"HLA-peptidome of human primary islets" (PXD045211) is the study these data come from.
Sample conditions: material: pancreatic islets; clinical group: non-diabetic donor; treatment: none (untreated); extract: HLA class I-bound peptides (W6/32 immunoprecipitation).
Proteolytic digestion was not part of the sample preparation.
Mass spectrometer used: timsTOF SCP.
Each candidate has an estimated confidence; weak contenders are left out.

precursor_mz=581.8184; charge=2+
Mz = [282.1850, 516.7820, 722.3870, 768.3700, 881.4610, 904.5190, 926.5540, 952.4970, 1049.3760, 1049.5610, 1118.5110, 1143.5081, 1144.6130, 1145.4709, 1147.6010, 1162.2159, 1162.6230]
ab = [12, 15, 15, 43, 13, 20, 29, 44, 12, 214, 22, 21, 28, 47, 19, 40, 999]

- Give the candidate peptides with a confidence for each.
  #1 LPALFRDISM	90%
#2 LPAIYLMENV	5%

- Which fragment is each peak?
  * 1162.62 = precursor
* 1049.56 = y9
* 952.50 = y8
* 768.37 = y6
* 926.55 = b8
* 881.46 = y7
* 282.19 = b3

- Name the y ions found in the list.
  y6, y7, y8 and y9.

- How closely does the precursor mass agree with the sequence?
  By calculation the m/z is 581.8181, which means an error of +0.5 ppm.

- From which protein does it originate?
  Proline-, glutamic acid- and leucine-rich protein 1 (PELP1, Q8IZL8), residues 165 to 174.